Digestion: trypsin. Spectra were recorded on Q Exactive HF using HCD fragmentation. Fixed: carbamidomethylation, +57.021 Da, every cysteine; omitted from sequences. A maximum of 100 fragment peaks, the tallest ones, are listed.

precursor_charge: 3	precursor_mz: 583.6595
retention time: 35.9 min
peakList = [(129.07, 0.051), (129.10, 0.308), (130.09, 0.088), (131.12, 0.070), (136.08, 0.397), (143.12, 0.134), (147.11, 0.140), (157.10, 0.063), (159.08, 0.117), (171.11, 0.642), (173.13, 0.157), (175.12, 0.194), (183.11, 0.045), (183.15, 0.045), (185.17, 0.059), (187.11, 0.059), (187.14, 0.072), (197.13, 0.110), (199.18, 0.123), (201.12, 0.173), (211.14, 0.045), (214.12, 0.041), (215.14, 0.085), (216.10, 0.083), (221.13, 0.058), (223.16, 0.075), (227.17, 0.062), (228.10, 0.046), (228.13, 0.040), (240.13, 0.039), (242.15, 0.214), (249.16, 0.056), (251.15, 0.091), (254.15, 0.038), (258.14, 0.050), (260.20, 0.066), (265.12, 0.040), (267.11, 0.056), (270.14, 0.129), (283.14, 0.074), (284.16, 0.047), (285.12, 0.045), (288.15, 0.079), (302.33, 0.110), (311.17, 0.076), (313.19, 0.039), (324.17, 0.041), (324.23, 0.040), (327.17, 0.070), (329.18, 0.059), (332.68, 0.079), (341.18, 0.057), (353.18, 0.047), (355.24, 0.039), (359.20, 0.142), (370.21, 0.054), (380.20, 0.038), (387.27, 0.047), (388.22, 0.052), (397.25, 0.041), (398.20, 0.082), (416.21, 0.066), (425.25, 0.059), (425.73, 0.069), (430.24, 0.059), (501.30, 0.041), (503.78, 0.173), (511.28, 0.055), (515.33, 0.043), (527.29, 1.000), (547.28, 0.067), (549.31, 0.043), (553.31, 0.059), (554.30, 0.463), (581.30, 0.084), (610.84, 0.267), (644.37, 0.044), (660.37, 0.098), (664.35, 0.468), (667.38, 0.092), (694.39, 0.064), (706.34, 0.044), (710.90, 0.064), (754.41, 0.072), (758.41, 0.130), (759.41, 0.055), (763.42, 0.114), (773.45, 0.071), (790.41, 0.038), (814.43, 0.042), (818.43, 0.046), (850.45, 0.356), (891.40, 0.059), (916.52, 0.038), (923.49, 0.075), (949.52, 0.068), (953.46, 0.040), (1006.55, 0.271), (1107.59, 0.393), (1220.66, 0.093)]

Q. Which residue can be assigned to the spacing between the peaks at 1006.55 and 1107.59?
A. Between the peaks lies a gap of 101.04, matching threonine (T), for which the residue mass is 101.05.

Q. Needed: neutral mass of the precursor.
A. From (m/z − 1.00728) × 3 we get 1747.957 Da.

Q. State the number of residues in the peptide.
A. The peptide is 18 residues long.

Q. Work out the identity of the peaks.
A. [(129.07, "internal GA"), (129.10, "internal GV-CO"), (143.12, "a2"), (157.10, "internal GV"), (159.08, "internal AS"), (171.11, "b2"), (173.13, "internal SL-CO"), (175.12, "y1"), (183.11, "internal SL-H2O"), (187.11, "internal VS"), (187.14, "internal IT-CO"), (197.13, "internal IT-H2O"), (199.18, "internal LI-CO"), (201.12, "internal SL"), (215.14, "internal IT"), (216.10, "internal GAS"), (227.17, "internal LI"), (240.13, "internal TGV-H2O"), (242.15, "b3"), (258.14, "internal TGV"), (270.14, "internal SSL-H2O"), (288.15, "internal SSL"), (311.17, "b4-H2O"), (324.17, "y6-NH3²⁺"), (329.18, "b4"), (332.68, "y6²⁺"), (353.18, "internal PAPS"), (359.20, "y3"), (388.22, "a5"), (398.20, "b5-H2O"), (416.21, "b5"), (425.73, "y8²⁺"), (430.24, "y4"), (503.78, "y10²⁺"), (511.28, "b6-H2O"), (527.29, "y5"), (554.30, "y11²⁺"), (610.84, "y12²⁺"), (660.37, "b14²⁺"), (664.35, "y6"), (667.38, "y13²⁺"), (710.90, "y14²⁺"), (754.41, "y15²⁺"), (763.42, "y7"), (850.45, "y8"), (949.52, "y9"), (1006.55, "y10"), (1107.59, "y11"), (1220.66, "y12")]

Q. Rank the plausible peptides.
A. LGASSLITGVSVHPAPSR
Reliability: 0.99

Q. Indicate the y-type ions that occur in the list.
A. y1, y3, y4, y5, y6, y7, y8, y9, y10, y11, y12, y13, y14 and y15.

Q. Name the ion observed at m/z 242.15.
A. The ion observed at m/z 242.15 is b3. It represents the first 3 residues (LGA), charge 1+.

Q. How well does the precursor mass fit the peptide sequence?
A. The error is -0.8 ppm relative to the theoretical m/z of 583.6600.